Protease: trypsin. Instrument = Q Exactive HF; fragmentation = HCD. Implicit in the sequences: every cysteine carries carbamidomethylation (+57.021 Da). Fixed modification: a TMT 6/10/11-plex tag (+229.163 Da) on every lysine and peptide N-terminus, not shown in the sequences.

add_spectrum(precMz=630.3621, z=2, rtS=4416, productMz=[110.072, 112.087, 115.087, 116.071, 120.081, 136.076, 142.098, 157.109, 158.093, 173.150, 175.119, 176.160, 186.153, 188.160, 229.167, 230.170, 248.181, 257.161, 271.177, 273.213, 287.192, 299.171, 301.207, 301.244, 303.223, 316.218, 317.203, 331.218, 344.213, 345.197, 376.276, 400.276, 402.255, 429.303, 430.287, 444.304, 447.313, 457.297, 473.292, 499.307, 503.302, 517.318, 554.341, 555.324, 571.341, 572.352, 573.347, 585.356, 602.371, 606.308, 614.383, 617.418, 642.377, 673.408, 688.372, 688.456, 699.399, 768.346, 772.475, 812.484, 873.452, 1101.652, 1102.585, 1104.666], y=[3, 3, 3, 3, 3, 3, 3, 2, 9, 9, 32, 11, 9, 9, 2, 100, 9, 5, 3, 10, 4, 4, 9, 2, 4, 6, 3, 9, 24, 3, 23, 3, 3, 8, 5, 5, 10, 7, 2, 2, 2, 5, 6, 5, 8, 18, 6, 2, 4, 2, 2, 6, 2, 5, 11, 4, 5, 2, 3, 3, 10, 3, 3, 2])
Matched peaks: y1 at 175.119 | y5 at 572.352 | b1 at 331.218 | b2 at 444.304 | b3 at 573.347 | b4 at 688.372 | b6 at 873.452 | y1-H2O at 157.109 | y1-NH3 at 158.093 | y2-NH3 at 257.161 | a1 at 303.223 | int(QGL) at 299.171 | R-NH3 immonium at 112.087 | intact tag at 230.170
Rank 1: TLEDQGLVR
Match probability: 0.99
Mods: only the fixed ones | Chemical formula: C51[13C]4H95N14[15N]O18 | Calculated mass: 1258.7084 Da | Explained intensity: 45% | Observed mass: 1258.710 Da | Order taken from the database: Q5-G6, L7-V8